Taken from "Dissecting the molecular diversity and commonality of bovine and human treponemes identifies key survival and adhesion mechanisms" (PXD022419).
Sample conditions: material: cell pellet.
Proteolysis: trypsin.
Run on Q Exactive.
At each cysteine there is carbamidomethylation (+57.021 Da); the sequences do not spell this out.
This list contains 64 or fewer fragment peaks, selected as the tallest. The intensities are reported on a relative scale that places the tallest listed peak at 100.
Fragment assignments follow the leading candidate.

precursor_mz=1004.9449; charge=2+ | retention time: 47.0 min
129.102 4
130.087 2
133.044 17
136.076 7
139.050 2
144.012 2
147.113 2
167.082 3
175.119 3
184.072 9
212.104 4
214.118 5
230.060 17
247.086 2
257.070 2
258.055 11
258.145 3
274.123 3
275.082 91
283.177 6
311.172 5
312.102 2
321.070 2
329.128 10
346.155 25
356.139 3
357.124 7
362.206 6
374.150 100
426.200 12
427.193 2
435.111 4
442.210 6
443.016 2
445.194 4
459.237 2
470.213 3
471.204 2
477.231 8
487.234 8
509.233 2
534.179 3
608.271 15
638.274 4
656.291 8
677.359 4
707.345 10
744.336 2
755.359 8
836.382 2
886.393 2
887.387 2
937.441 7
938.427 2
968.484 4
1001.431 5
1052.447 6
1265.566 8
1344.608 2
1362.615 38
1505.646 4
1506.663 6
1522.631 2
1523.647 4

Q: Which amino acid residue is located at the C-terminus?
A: K = lysine.

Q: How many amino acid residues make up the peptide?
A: 18 residues in total.

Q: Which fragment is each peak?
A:
mz,ion
129.102,y1-H2O
130.087,y1-NH3
133.044,a1
147.113,y1
212.104,internal-PGG
214.118,internal-NV
247.086,a2
257.070,b2-H2O
258.055,b2-NH3
258.145,y2-NH3
274.123,internal-IC
275.082,b2
311.172,internal-PGGV
346.155,a3
356.139,b3-H2O
357.124,b3-NH3
362.206,y3
374.150,b3
426.200,internal-PGGVD
445.194,internal-VDTE
459.237,a4
470.213,b4-NH3
477.231,y4
487.234,b4
608.271,y5
707.345,y6
836.382,y7
937.441,y8
1052.447,y9
1265.566,y12
1344.608,y13-H2O
1362.615,y13
1505.646,y14-NH3
1522.631,y14
1523.647,y14 13C

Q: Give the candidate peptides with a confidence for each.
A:
1) CNVICPGGVDTEVMDSQK, near certain, 99%

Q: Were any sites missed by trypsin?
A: No.